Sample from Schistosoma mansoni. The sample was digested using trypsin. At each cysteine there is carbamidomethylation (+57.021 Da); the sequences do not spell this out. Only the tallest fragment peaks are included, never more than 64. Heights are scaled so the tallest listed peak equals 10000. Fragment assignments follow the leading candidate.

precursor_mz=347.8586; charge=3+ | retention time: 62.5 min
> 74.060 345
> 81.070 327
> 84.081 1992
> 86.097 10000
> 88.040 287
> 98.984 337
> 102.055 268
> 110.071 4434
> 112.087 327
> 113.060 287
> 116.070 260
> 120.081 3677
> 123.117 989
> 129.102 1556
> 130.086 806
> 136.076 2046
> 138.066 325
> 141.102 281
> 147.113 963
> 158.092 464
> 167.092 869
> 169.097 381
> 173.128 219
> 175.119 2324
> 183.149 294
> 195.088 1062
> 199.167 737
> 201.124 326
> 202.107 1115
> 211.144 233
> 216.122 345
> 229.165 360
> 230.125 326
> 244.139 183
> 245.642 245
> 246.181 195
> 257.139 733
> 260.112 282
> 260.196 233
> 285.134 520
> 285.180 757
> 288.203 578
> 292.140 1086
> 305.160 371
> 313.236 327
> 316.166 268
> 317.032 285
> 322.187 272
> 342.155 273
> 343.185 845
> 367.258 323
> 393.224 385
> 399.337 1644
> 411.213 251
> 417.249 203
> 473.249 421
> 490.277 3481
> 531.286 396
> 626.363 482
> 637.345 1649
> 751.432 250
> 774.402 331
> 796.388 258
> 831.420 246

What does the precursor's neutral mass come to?
1040.554 Da, where the mass equals 3 times (m/z − 1.00728).

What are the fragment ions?
imm(L/I)	86.097
imm(H)	110.071
imm(R-NH3)	112.087
imm(F)	120.081
internal PA-CO	141.102
y1-NH3	158.092
internal GH-CO	167.092
internal PA	169.097
y1	175.119
a2	183.149
internal GH	195.088
b2	211.144
y4²⁺	245.642
internal HF-CO	257.139
internal HF	285.134
internal PGH	292.140
y2-NH3	305.160
internal FPA	316.166
y2	322.187
internal GHF	342.155
y3	393.224
y4-NH3	473.249
y4	490.277
y5	637.345
y6	774.402
y7	831.420

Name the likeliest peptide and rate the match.
IPGHFPAFR [almost certain]